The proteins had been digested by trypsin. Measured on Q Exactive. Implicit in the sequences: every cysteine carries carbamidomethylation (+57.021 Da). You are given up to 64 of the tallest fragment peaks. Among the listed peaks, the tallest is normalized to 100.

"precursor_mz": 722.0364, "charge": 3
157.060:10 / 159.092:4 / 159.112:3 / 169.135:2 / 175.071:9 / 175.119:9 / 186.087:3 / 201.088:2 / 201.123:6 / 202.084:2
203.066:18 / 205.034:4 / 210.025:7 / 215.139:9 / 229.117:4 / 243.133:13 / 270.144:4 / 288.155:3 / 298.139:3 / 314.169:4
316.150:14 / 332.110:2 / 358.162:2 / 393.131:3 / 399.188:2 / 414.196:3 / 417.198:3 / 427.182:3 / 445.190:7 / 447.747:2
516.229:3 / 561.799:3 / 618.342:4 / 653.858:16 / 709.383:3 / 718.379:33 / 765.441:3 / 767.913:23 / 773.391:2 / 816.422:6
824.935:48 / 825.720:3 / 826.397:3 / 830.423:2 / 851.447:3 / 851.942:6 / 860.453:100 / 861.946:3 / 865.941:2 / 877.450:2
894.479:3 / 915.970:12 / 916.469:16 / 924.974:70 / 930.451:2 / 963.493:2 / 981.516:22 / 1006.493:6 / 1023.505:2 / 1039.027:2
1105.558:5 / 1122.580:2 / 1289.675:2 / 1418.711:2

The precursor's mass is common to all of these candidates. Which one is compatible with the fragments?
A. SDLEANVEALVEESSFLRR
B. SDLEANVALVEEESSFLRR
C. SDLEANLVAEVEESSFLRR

A, i.e. SDLEANVEALVEESSFLRR. b and y ion matches: 19 for A, 16 for B and 17 for C.

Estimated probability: 99%
Fragment matches: a2 at 175.071, y1 at 175.119, int AN at 186.087, int EA at 201.088, int DL-CO at 201.123, b2 at 203.066, int LE-CO at 215.139, int DL at 229.117, int LE at 243.133, a3 at 288.155, b3-H2O at 298.139, int LEA at 314.169, b3 at 316.150, int DLE at 358.162, int EANV at 414.196, a4 at 417.198, b4-H2O at 427.182, b4 at 445.190, y7²⁺ at 447.747, b5 at 516.229, y9²⁺ at 561.799, y10²⁺ at 618.342, y11²⁺ at 653.858, y12²⁺ at 718.379, y6 at 765.441, y13²⁺ at 767.913, y14-NH3²⁺ at 816.422, y14²⁺ at 824.935, y15-H2O²⁺ at 851.447, y15-NH3²⁺ at 851.942, y15²⁺ at 860.453, y7-NH3 at 877.450, y7 at 894.479, y16-H2O²⁺ at 915.970, y16-NH3²⁺ at 916.469, y16²⁺ at 924.974, y17²⁺ at 981.516, y8-NH3 at 1006.493, y18²⁺ at 1039.027, y9-NH3 at 1105.558, y9 at 1122.580, y11-NH3 at 1289.675